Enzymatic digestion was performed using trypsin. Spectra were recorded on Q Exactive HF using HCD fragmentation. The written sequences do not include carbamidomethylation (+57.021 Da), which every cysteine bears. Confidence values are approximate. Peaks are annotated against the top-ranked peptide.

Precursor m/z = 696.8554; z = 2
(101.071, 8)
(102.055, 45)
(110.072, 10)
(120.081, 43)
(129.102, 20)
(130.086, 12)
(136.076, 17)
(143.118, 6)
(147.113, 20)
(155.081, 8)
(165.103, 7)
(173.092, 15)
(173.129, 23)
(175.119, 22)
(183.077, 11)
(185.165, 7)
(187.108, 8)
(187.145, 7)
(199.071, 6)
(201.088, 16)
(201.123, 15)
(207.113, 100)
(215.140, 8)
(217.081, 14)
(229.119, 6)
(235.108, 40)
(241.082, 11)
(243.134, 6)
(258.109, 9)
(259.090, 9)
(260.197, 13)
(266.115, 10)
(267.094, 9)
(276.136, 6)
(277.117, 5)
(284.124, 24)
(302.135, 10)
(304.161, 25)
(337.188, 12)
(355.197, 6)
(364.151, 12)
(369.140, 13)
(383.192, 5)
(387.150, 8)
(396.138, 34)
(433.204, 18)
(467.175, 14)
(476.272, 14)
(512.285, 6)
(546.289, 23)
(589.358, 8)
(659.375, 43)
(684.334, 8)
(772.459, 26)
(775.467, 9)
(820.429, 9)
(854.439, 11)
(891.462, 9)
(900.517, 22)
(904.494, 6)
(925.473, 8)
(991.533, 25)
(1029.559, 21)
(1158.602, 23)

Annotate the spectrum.
207.113 a2
102.055 Imm-E
120.081 Imm-F
659.375 y5
235.108 b2
772.459 y6
304.161 y2
1158.602 y9
546.289 y4
175.119 y1
900.517 y7
1029.559 y8
433.204 y3
369.140 EEQ-H2O internal
364.151 b3
258.109 EQ internal
101.071 Imm-Q
215.140 LE-CO internal
387.150 EEQ internal
243.134 LE internal
277.117 FE internal

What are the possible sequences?
SFEEQILLEER - 99%
Likely also present: EATVSESVLSELK [z=2] - y1 147.113, b2 201.088, y2 260.197, b3 302.135, y4 476.272, y5 589.358, y8 904.494, y9 991.533